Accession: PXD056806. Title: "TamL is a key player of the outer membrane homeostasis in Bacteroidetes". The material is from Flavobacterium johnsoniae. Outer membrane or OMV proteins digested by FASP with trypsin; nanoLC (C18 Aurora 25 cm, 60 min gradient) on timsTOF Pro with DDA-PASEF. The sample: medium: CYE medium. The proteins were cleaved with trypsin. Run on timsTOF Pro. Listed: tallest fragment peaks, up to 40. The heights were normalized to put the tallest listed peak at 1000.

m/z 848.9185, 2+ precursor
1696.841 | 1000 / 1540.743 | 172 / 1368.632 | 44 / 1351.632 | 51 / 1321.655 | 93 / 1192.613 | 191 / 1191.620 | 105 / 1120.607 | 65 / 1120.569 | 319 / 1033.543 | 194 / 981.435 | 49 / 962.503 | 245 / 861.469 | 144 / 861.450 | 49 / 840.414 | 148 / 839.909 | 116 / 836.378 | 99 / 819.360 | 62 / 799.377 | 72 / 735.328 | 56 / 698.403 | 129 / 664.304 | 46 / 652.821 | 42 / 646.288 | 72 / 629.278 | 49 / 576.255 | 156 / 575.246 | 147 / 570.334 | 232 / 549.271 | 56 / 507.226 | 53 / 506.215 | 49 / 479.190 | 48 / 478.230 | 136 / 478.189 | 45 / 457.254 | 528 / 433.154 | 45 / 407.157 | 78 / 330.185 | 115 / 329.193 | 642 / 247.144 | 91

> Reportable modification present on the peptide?
No, none to report.

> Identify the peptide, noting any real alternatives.
VGYGEASATYQIQPGR
Conf.: very high, 99%

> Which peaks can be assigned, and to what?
{"y3": 329.193, "int GYGE": 407.157, "y4": 457.254, "a5": 478.230, "b5": 506.215, "y5": 570.334, "b7-H2O": 646.288, "b7": 664.304, "y6": 698.403, "b8": 735.328, "y15++": 799.377, "b9": 836.378, "prec-H2O++": 839.909, "prec-NH3++": 840.414, "y7": 861.450, "y8": 962.503, "b10-H2O": 981.435, "y9": 1033.543, "y10": 1120.569, "y11": 1191.620, "b13-NH3": 1351.632, "b13": 1368.632, "y14": 1540.743}

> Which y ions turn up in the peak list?
y3, y4, y5, y6, y7, y8, y9, y10, y11, y14 and y15.